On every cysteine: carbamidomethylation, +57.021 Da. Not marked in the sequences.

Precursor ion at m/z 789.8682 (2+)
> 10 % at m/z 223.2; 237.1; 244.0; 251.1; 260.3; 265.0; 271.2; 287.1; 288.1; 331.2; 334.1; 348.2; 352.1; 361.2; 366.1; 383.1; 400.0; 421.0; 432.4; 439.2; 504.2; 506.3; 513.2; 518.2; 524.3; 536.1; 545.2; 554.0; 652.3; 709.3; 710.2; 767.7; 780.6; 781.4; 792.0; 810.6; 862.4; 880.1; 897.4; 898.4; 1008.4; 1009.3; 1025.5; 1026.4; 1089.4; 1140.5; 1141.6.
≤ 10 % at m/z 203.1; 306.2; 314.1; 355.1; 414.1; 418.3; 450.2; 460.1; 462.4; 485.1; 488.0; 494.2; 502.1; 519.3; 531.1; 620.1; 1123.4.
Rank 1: STYSDQSTGQYTLK
Confidence: 99%
PTMs: none
Matched intensity: 51%
Bond coverage: 10 of 13
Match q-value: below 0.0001
Organism: Bacillus subtilis
Neutral mass: 1577.722 Da
Order not fixed by the main ion series: S1-Y3, L13-K14
Annotation: 897.4 y(8); 334.1 b(3)-H2O; 810.6 y(7); 524.3 y(4); 361.2 y(3); 709.3 y(6); 1140.5 y(10); 1025.5 y(9); 898.4 y(8) iso1; 260.3 y(2); 352.1 b(3); 710.2 y(6) iso1; 1141.6 y(10) iso1; 439.2 b(4); 536.1 b(5)-H2O; 652.3 y(5); 1026.4 y(9) iso1; 506.3 y(4)-H2O; 1123.4 y(10)-NH3

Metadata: Organism: Bacillus subtilis subsp. subtilis NCIB 3610 = ATCC 6051 = DSM 10. Sample conditions: strain: NCIB 3610; material: pellicle biofilm cells; time: 32 h. The digest was prepared with trypsin. Dissociation method: HCD. MS2 resolution: low (0.5 m/z tolerance).